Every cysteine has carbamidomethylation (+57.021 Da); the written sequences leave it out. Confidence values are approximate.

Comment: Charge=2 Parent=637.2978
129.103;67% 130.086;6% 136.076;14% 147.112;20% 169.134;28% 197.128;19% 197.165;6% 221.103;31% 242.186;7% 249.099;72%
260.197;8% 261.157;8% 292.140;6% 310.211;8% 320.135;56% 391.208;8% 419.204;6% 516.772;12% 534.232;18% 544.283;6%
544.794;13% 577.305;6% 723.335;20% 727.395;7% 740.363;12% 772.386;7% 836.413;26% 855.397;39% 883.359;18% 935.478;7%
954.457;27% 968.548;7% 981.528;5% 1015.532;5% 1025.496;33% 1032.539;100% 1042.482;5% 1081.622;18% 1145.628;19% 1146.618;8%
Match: [Gln->pyro-Glu]-QHAVDYEGMLK
Estimated confidence: secure, 99%
Close rivals: none close
Formula: C56H84N14O18S | Theoretical neutral mass: 1272.5809 Da | Precursor error: +0.1 ppm | Species: Trichoplusia ni | Order not fixed by the main ion series: Q1-H2, E7-G8
Interpreted peaks: 129.103 y1-H2O, 130.086 y1-NH3, 136.076 imm(Y), 147.112 y1, 221.103 a2, 242.186 y2-H2O, 249.099 b2, 260.197 y2, 292.140 a3, 320.135 b3, 391.208 a4, 419.204 b4, 534.232 b5, 577.305 y5, 723.335 y6-NH3, 740.363 y6, 855.397 y7, 883.359 b8, 954.457 y8, 1025.496 y9

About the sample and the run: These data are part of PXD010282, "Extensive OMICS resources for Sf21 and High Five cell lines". Organisms in this study: Spodoptera frugiperda and Trichoplusia ni. Sample conditions: strain: High Five; material: cells; extract: tryptic peptides, high pH reversed-phase prefractionated; method: MaxQuant Andromeda peak list, HCD FTMS. The protein sample was treated with trypsin for digestion. Processing: isotope clusters collapsed and converted to charge 1; other peaks left as measured.